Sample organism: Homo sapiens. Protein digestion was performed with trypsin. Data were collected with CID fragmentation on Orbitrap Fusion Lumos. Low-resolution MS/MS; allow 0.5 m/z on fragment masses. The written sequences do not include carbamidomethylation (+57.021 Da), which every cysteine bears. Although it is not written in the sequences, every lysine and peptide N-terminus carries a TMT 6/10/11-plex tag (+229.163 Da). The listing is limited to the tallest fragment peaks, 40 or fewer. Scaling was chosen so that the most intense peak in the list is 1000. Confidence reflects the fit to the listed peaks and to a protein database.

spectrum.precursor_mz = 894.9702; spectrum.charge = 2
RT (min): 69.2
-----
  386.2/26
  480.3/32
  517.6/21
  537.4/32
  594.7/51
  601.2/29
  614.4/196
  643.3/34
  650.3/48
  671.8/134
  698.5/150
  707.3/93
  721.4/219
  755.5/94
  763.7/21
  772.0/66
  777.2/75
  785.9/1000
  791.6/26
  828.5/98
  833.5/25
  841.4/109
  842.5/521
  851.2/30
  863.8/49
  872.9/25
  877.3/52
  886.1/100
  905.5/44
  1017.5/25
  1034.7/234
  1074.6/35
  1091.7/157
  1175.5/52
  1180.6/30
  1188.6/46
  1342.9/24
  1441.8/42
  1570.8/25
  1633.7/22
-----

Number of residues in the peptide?
It contains 14 residues.

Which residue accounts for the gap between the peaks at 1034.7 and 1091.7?
Measured gap 57.0 versus residue mass 57.0: a match to glycine (G).

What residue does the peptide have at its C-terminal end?
Serine [S].

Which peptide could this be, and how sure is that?
#1 RLDYQEGPPGVEIS: 99%

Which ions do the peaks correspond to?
{"b(1)": 386.2, "y(6)": 601.2, "b(3)": 614.4, "b(9)++": 643.3, "b(10)++": 671.8, "y(7)": 698.5, "b(11)++": 721.4, "y(8)": 755.5, "b(12)++": 785.9, "b(13)++": 842.5, "precursor-H2O++": 886.1, "b(5)": 905.5, "b(6)-NH3": 1017.5, "b(6)": 1034.7, "b(7)-NH3": 1074.6, "b(7)": 1091.7, "y(11)": 1175.5, "b(8)": 1188.6, "b(10)": 1342.9, "b(11)": 1441.8, "b(12)": 1570.8}

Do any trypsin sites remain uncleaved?
Missed cleavages: 1; C-terminal to R1.